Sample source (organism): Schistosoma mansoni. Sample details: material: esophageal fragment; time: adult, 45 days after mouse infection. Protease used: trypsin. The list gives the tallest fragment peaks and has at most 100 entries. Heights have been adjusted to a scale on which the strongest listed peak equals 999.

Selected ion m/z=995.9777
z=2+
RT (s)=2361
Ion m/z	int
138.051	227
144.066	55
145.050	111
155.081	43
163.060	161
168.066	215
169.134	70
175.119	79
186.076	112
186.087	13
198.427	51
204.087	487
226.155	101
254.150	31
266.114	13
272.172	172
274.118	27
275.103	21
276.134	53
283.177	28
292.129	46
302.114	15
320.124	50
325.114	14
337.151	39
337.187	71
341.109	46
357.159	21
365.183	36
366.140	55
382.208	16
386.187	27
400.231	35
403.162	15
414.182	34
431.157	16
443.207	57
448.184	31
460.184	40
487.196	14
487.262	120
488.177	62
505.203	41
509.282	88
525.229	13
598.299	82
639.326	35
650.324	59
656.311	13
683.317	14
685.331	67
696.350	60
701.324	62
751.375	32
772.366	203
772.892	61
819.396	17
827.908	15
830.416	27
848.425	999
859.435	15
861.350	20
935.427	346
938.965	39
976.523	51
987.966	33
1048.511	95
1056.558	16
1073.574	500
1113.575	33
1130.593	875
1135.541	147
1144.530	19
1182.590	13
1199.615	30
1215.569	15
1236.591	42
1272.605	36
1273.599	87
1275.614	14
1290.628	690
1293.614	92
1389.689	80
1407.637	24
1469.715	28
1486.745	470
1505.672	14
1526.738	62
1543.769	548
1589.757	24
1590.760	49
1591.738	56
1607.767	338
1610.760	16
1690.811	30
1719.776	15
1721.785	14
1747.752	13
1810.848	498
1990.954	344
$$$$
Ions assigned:
175.12	y1
272.17	y2
400.23	y3
487.26	y4
650.32	y5
751.38	y6
848.43	y7
976.52	y8
1073.57	y9
1130.59	y10
1290.63	y11
1389.69	y12
1486.75	y13
1543.77	y14
320.12	b3
448.18	b4
505.20	b5
701.32	b7
861.35	b8
1591.74	b15
1719.78	b16
830.42	y7-18
1056.56	y9-17
1113.58	y10-17
1272.61	y11-18
1273.60	y11-17
1469.72	y13-17
1526.74	y14-17
827.91	y15-17(2+)
302.11	b3-18
431.16	b4-17
487.20	b5-18
488.18	b5-17
683.32	b7-18
292.13	a3
1990.95	precursor
155.08	internal-GP
186.09	internal-QG
226.16	internal-PK
254.15	internal-GPV
276.13	internal-FQ
283.18	internal-GPK
357.16	internal-PVC(cam)
382.21	internal-QGPV
414.18	internal-GPVC(cam)
443.21	internal-C(cam)GPK
639.33	internal-PVC(cam)GPK
Peptide call: N(deam)GFQGPVC(cam)GPKPTYSQPR, 0.85; another sequence or form, 0.15
Modifications: deamidation on N1 and carbamidomethylation on C8
Formula: C87H131N25O27S
Theoretical neutral mass: 1989.9367 Da
Explained intensity: 59%
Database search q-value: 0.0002
Source protein: Calponin (A0A3Q0KL35)
Residues the ladder does not order: N1-F3